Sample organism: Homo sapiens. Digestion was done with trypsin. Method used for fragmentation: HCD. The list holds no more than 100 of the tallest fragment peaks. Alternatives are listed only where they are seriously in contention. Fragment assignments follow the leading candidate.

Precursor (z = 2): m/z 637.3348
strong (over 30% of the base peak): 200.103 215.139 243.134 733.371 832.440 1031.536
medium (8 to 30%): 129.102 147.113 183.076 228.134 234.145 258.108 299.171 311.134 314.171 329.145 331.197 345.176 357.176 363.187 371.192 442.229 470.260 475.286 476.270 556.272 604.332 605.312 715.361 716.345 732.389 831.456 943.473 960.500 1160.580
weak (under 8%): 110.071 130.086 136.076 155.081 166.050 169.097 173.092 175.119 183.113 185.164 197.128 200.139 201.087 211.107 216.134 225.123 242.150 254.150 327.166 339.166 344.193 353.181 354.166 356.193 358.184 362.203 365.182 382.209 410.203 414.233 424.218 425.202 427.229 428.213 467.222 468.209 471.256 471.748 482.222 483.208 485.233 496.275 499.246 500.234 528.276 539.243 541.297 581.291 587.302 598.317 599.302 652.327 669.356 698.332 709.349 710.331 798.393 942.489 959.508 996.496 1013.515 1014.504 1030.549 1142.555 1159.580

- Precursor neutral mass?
  Neutral mass = 2 × (m/z − 1.00728) = 1272.655 Da.

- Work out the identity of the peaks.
  m/z 129.102: y1-H2O
m/z 130.086: y1-NH3
m/z 147.113: y1
m/z 173.092: EA-CO internal
m/z 183.076: EA-H2O internal
m/z 200.103: AQ internal
m/z 200.139: QV-CO internal
m/z 201.087: EA internal
m/z 215.139: a2
m/z 216.134: y2-H2O
m/z 225.123: b2-H2O
m/z 228.134: QV internal
m/z 234.145: y2
m/z 243.134: b2
m/z 258.108: QE internal
m/z 299.171: AQV internal
m/z 311.134: EAQ-H2O internal
m/z 314.171: b3
m/z 329.145: EAQ internal
m/z 339.166: VQE-H2O internal
m/z 345.176: y3-H2O
m/z 353.181: QEL-H2O internal
m/z 356.193: QVQ internal
m/z 357.176: VQE internal
m/z 358.184: y6-H2O++
m/z 363.187: y3
m/z 371.192: QEL internal
m/z 414.233: a4
m/z 424.218: b4-H2O
m/z 425.202: b4-NH3
m/z 427.229: AQVQ internal
m/z 428.213: EAQV internal
m/z 442.229: b4
m/z 470.260: VQEL internal
m/z 471.748: y8-H2O++
m/z 476.270: y4
m/z 485.233: QVQE internal
m/z 500.234: QELQ[Deamidated] internal
m/z 541.297: b5
m/z 587.302: y5-H2O
m/z 605.312: y5
m/z 652.327: b6-NH3
m/z 669.356: b6
m/z 715.361: y6-H2O
m/z 716.345: y6-NH3
m/z 733.371: y6
m/z 798.393: b7
m/z 832.440: y7
m/z 942.489: y8-H2O
m/z 943.473: y8-NH3
m/z 960.500: y8
m/z 1014.504: y9-NH3
m/z 1031.536: y9
m/z 1160.580: y10

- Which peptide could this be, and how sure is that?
  LEAQVQELQ[Deamidated]SK (prob. 0.99)

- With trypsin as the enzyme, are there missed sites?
  No site was missed.

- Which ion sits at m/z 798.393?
  That peak, m/z 798.393, is b7: the first 7 residues (LEAQVQE), charge 1+.

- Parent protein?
  Myosin-11 (MYH11, P35749), residues 1257 to 1267.